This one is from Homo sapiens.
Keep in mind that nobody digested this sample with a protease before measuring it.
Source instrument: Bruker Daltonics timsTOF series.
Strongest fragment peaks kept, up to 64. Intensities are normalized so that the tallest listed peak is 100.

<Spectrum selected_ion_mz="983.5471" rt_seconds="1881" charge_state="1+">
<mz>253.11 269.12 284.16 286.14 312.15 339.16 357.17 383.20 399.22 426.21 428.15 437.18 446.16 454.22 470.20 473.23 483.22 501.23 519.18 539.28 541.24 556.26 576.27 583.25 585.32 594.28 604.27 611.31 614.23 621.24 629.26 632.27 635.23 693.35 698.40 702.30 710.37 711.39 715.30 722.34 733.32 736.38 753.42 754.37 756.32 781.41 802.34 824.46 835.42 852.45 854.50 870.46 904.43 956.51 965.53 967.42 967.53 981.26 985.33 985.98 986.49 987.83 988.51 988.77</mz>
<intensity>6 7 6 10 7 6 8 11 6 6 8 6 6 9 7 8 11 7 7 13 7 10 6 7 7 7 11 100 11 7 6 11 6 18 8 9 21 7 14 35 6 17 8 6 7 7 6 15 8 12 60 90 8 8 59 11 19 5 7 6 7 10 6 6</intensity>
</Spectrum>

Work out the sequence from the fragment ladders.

Neutral mass 982.540 Da (precursor m/z 983.5471, 1+).

y ladder from the C-terminus, baseline water + proton = 19.018:
y 585.32: +566.30 = unidentified residues
y 698.40: +113.08 = L/I
y 854.50: +156.10 = R
Step from the final y ion to the whole peptide (MH+): 129.05 = E

b series, N-terminal residue first, counted from a proton (1.007):
b2 286.14: +285.13 = a mass that would fit E + R, or V + W
b3 399.22: +113.08 = L/I
b5 611.31: +212.09 = a mass that would fit D + P
b6 710.37: +99.06 = V
b7 781.41: +71.04 = A
b8 852.45: +71.04 = A
The whole peptide (MH+ - H2O) lies 113.09 above the last b ion, matching L/I

Combined: ERL[gap 212.09]VAAL. These steps give only the mass of each gap. I and L are not distinguished.

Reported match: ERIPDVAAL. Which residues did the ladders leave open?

212.09: PD, 212.080 by calculation
Its calculated mass is 982.545 Da, and the precursor gives 982.540.

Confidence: 99%
Peak labels: [(286.14, "b2"), (312.15, "int PDV"), (357.17, "int DVAA"), (399.22, "b3"), (454.22, "int PDVAA"), (585.32, "y6"), (594.28, "b5-NH3"), (611.31, "b5"), (693.35, "b6-NH3"), (698.40, "y7"), (710.37, "b6"), (753.42, "a7"), (781.41, "b7"), (824.46, "a8"), (835.42, "b8-NH3"), (852.45, "b8"), (854.50, "y8"), (965.53, "p-H2O")]